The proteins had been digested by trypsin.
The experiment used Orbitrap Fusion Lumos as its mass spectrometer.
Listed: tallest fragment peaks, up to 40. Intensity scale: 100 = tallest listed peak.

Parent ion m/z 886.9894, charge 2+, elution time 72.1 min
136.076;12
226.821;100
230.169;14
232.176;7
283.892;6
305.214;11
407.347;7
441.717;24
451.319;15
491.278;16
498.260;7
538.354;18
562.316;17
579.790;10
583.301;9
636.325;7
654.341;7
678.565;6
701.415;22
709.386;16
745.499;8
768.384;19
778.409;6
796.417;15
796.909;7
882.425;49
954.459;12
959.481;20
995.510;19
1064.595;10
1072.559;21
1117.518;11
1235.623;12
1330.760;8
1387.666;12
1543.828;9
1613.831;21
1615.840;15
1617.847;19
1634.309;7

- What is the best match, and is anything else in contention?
  [TMTpro]-GEAFSYIYSK[TMTpro]
Probability: 99%

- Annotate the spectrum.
  451.319 y1 | 538.354 y2 | 701.415 y3 | 1064.595 y6 | 491.278 b2 | 562.316 b3 | 709.386 b4 | 796.417 b5 | 959.481 b6 | 1072.559 b7 | 1235.623 b8 | 778.409 b5-H2O | 136.076 immonium Y | 305.214 tag ion
Looks chimeric with: [TMTpro]-YDANNIYLAAQYTQTYNATR, charge 3, m/z 886.78; its peaks: 583.301 b2 | 654.341 b3 | 768.384 b4 | 882.425 b5 | 954.459 y8 | 995.510 b6 | 1387.666 y12